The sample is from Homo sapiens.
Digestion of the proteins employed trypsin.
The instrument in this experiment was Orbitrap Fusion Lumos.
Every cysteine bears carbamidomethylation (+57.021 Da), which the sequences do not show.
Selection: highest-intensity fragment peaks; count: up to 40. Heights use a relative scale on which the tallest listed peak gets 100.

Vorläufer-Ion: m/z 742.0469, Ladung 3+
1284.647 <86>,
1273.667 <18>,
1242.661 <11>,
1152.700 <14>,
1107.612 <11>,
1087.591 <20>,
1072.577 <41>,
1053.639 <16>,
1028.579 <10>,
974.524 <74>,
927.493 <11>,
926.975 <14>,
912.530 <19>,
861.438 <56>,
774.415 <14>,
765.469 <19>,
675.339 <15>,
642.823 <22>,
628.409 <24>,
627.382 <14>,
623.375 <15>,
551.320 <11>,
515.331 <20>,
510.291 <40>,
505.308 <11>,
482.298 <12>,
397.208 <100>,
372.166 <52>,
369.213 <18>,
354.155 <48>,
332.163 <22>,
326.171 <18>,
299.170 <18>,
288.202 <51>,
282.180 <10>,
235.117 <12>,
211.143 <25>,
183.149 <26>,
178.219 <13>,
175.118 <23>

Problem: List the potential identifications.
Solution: SFHPLASSLPCDFHLLNLR
Certainty: 99%

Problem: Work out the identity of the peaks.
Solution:
| m/z | ion |
|---|---|
| 175.118 | y1 |
| 235.117 | b4(2+) |
| 282.180 | internal PLA |
| 288.202 | y2 |
| 354.155 | b3-H2O |
| 369.213 | internal PLAS |
| 372.166 | b3 |
| 515.331 | y4 |
| 628.409 | y5 |
| 642.823 | y10(2+) |
| 765.469 | y6 |
| 912.530 | y7 |
| 926.975 | y16(2+) |
| 1284.647 | y10 |

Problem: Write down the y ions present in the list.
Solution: y1, y2, y4, y5, y6, y7, y10 and y16.

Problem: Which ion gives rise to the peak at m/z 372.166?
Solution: The ion b3 gives the peak at m/z 372.166; it corresponds to the first 3 residues (SFH), charge 1+.

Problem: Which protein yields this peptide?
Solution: Alpha-mannosidase 2x (MAN2A2, P49641), residues 1040 to 1058.

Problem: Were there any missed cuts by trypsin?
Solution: No site was missed.